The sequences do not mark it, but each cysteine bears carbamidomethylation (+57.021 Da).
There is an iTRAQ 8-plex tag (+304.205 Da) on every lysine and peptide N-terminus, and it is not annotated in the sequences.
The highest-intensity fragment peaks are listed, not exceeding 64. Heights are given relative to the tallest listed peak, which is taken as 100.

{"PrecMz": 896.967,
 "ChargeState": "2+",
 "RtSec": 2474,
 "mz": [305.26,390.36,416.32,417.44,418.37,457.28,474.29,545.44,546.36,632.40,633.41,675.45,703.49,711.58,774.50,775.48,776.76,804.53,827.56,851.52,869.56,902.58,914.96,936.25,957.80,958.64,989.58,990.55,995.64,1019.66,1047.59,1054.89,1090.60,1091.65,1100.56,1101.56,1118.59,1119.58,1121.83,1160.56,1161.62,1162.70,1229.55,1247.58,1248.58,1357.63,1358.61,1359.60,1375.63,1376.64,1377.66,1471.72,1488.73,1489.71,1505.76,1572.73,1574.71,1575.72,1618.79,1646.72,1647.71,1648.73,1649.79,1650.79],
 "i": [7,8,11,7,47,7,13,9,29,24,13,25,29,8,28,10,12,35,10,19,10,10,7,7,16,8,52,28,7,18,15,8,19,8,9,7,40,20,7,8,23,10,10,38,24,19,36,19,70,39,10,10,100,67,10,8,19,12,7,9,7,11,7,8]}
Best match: LQEESQAASEQLR (99%)
Formula: C67[13C]7H125N22[15N]O28; Matched intensity: 72%; Backbone bonds with an ion: 12 of 12; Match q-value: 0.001; Source protein: Signal-induced proliferation-associated 1 like 3 (Sipa1l3, F1LYG2); Protein positions: 1751-1763; Neutral mass: 1791.919 Da; Residues whose order the peaks leave open: none
Explained peaks: 390.36 -> a1, 416.32 -> y3, 418.37 -> b1, 545.44 -> y4, 546.36 -> b2, 632.40 -> y5, 633.41 -> y5 iso1, 675.45 -> b3, 703.49 -> y6, 774.50 -> y7, 775.48 -> y7 iso1, 804.53 -> b4, 902.58 -> y8, 989.58 -> y9, 990.55 -> y9 iso1, 1019.66 -> b6, 1090.60 -> b7, 1091.65 -> b7 iso1, 1100.56 -> y10-H2O, 1118.59 -> y10, 1119.58 -> y10 iso1, 1161.62 -> b8, 1162.70 -> b8 iso1, 1229.55 -> y11-H2O, 1247.58 -> y11, 1248.58 -> y11 iso1, 1357.63 -> y12-H2O, 1375.63 -> y12, 1376.64 -> y12 iso1, 1488.73 -> b11-NH3, 1489.71 -> b11-NH3 iso1, 1505.76 -> b11, 1618.79 -> b12

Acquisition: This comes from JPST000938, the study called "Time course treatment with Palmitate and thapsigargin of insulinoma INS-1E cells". Taxonomy: Rattus rattus. The sample: material: INS-1E insulinoma cells; strain: INS-1E. Enzyme: trypsin. MS instrument: LTQ Orbitrap Velos | fragmentation: CID. The fragment scans are low resolution (about ±0.5 m/z).